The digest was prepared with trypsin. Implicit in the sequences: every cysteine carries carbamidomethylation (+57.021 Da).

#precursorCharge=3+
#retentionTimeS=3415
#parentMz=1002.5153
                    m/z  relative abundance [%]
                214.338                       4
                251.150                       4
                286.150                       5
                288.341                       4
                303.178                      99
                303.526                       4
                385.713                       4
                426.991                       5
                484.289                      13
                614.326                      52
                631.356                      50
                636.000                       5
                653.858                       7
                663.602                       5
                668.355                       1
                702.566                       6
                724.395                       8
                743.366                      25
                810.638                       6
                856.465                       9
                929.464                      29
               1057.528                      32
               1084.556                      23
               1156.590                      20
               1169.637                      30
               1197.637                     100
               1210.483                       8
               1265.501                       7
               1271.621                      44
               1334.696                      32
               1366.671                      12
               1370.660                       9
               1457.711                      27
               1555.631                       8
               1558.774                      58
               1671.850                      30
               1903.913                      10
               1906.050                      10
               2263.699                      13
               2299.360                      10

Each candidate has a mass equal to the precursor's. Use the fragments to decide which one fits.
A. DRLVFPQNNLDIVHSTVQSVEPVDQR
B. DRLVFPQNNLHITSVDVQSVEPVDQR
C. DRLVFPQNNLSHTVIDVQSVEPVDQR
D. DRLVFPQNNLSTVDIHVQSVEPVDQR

B

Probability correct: 0.90
Identified fragments: internal LH (251.15) | y2-NH3 (286.15) | y2 (303.18) | b4 (484.29) | y5 (614.33) | b5 (631.36) | b12^2 (724.40) | y6 (743.37) | b7 (856.47) | y8 (929.46) | y9 (1057.53) | b9 (1084.56) | y10 (1156.59) | a10 (1169.64) | b10 (1197.64) | y11 (1271.62) | b11 (1334.70) | y13 (1457.71) | y14 (1558.77) | y15 (1671.85)